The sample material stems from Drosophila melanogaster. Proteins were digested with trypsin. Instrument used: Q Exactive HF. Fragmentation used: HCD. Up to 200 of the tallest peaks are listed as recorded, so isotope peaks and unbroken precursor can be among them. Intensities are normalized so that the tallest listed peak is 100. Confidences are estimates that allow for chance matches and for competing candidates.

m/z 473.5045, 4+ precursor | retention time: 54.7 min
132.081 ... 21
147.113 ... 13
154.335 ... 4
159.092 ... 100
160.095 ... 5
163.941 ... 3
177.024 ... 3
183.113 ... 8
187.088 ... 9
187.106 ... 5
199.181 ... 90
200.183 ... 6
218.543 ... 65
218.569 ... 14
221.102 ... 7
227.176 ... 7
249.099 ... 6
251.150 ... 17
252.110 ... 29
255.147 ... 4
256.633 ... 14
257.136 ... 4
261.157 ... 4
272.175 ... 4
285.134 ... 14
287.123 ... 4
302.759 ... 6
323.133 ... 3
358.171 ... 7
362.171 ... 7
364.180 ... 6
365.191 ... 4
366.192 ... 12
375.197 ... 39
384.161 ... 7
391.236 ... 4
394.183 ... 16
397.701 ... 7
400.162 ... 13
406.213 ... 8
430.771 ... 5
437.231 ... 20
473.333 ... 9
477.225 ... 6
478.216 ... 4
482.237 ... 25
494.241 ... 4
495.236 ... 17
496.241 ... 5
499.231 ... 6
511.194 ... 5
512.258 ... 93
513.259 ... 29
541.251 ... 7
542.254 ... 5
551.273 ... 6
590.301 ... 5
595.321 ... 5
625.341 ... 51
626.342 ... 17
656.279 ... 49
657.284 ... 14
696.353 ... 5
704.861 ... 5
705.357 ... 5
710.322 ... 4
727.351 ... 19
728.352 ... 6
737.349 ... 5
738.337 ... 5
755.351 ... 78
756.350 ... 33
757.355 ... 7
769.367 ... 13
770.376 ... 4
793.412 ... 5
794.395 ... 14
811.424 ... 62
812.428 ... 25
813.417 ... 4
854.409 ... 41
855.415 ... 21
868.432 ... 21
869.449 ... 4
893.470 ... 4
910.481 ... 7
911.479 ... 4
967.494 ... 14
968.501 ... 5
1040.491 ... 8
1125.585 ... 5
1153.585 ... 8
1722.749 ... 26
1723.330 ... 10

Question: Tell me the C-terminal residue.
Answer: The residue is lysine (K).

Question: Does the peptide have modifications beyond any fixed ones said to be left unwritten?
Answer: No.

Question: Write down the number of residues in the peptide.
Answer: 16 residues in total.

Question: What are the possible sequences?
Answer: IIGAQHFDVVWLHNNK (prob. 0.99)

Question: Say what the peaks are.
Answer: 159.092 is immonium W | 512.258 is y4 | 199.181 is a2 | 811.424 is y6 | 625.341 is y5 | 375.197 is y3 | 252.110 is internal-HN | 513.259 is y4 iso1 | 812.428 is y6 iso1 | 437.231 is internal-WLH | 251.150 is internal-LH | 495.236 is y4-NH3 | 626.342 is y5 iso1 | 394.183 is internal-GAQH | 285.134 is internal-HF | 794.395 is y6-NH3 | 256.633 is y4^2 | 400.162 is internal-HFD | 147.113 is y1 | 406.213 is y6^2 | 227.176 is b2 | 910.481 is y7 | 397.701 is y6-NH3^2 | 358.171 is y3-NH3 | 362.171 is internal-FDV | 200.183 is a2 iso1 | 551.273 is internal-WLHN | 499.231 is internal-HFDV | 705.357 is y11^2 iso1 | 696.353 is y11-NH3^2 | 160.095 is immonium W iso1 | 496.241 is y4-NH3 iso1 | 704.861 is y11^2 | 261.157 is y2 | 365.191 is internal-LHN | 893.470 is y7-NH3 | 257.136 is y4^2 iso1 | 911.479 is y7 iso1

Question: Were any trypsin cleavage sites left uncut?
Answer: There are none.

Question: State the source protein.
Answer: Bent, isoform F (bt, D1YSG0), residues 8763 to 8778.